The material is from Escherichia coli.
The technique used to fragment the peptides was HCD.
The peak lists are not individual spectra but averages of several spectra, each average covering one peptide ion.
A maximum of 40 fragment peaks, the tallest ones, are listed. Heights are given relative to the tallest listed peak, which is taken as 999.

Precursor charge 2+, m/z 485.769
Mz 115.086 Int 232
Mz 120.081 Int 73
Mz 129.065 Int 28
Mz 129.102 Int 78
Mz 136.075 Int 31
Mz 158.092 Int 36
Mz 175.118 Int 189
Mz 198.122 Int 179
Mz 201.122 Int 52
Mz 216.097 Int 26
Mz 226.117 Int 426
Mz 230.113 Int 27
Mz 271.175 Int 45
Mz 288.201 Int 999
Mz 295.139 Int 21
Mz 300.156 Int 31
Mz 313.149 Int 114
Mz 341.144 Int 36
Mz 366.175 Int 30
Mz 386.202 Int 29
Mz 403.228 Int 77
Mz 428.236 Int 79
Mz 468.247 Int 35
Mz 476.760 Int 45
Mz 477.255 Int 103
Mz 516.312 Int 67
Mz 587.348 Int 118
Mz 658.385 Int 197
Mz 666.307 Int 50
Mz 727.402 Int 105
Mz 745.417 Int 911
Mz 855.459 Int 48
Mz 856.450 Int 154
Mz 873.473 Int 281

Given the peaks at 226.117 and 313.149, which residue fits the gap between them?
That is a gap of 87.032, so it matches serine (S) (residue mass 87.032).

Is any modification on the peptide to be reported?
No.

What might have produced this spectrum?
PQSAAIDLR
Estimated probability: 0.99

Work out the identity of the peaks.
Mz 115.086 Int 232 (?)
Mz 120.081 Int 73 (?)
Mz 129.065 Int 28 (?)
Mz 129.102 Int 78 (?)
Mz 136.075 Int 31 (?)
Mz 158.092 Int 36 (y1-NH3+)
Mz 175.118 Int 189 (y1+)
Mz 198.122 Int 179 (a2+)
Mz 201.122 Int 52 (?)
Mz 216.097 Int 26 (QS internal)
Mz 226.117 Int 426 (b2+)
Mz 230.113 Int 27 (SAA internal)
Mz 271.175 Int 45 (y2-NH3+)
Mz 288.201 Int 999 (y2+)
Mz 295.139 Int 21 (b3-H2O+)
Mz 300.156 Int 31 (AID internal)
Mz 313.149 Int 114 (b3+)
Mz 341.144 Int 36 (?)
Mz 366.175 Int 30 (b4-H2O+)
Mz 386.202 Int 29 (y3-NH3+)
Mz 403.228 Int 77 (y3+)
Mz 428.236 Int 79 (y8-H2O++)
Mz 468.247 Int 35 (?)
Mz 476.760 Int 45 (precursor-H2O++)
Mz 477.255 Int 103 (precursor-NH3++)
Mz 516.312 Int 67 (y4+)
Mz 587.348 Int 118 (y5+)
Mz 658.385 Int 197 (y6+)
Mz 666.307 Int 50 (b7-NH3+)
Mz 727.402 Int 105 (y7-H2O+)
Mz 745.417 Int 911 (y7+)
Mz 855.459 Int 48 (y8-H2O+)
Mz 856.450 Int 154 (y8-NH3+)
Mz 873.473 Int 281 (y8+)

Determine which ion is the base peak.
The peak at m/z 288.201 comes from y2+, that is, the last 2 residues (LR), charge 1+.

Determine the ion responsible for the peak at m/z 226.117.
That's b2+ at m/z 226.117, in other words the first 2 residues (PQ), charge 1+.

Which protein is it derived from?
Glutamate decarboxylase alpha (gadA, P69908), residues 91 to 99; it is shared, with other genes numbering 1.